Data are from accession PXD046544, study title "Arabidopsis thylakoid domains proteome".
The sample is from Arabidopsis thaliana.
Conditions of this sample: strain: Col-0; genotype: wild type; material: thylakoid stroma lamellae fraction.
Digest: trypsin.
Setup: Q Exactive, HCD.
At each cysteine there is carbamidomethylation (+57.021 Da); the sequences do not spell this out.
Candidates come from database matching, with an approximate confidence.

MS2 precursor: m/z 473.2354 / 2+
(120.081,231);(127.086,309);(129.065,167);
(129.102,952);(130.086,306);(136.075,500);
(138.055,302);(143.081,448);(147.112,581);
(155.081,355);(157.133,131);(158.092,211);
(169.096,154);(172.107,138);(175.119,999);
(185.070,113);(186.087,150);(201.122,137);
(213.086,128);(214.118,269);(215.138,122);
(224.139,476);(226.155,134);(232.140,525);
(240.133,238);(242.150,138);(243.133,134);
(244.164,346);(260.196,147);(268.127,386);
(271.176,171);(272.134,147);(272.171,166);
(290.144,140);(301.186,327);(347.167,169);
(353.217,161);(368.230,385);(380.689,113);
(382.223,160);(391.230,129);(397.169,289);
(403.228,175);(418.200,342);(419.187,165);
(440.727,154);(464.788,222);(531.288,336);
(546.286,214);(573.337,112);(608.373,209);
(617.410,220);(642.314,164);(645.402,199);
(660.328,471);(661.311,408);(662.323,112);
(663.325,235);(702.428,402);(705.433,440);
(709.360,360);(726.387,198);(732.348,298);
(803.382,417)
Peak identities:
175.119 → y(1)
143.081 → b(2)
803.382 → y(7)
661.311 → y(5)
732.348 → y(6)
214.118 → b(3)
546.286 → y(4)
158.092 → y(1)-17
642.314 → b(7)
Possible sequences:
  AAAADIEER (firm, 99%)
PTMs: none; Theoretical neutral mass: 944.4563 Da; Explained intensity: 20%; Bond coverage: 6 of 8; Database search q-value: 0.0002; Stretches of unproven order: I6-E7